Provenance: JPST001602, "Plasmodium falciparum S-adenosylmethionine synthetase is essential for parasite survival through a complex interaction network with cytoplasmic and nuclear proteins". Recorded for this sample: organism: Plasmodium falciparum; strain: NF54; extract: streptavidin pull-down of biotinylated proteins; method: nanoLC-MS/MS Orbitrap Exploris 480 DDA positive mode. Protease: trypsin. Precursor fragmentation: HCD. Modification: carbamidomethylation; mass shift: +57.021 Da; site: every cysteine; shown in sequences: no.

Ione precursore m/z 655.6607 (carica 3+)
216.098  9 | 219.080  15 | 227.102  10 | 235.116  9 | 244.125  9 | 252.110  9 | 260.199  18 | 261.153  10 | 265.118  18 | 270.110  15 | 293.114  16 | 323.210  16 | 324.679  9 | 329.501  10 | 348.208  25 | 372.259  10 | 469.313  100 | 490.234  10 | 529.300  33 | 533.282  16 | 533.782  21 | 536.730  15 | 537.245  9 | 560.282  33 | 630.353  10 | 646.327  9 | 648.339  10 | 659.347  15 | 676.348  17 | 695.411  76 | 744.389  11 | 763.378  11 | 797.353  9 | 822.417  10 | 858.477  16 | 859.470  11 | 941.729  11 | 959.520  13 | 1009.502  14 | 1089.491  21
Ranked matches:
1) YEDKLNNETYPEPPKK (very likely, 90%)
Modifications: none | Formula: C88H133N21O30 | Calculated monoisotopic mass: 1963.9527 Da | Error: +3.8 ppm | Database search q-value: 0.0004 | Measured neutral mass: 1963.960 Da
Fragment ions:
372.259  y3
469.313  y4
695.411  y6
348.208  y6(2+)
858.477  y7
959.520  y8
293.114  b2
797.353  b13(2+)
1089.491  b9-H2O
265.118  a2
227.102  internal PE
323.210  internal PPK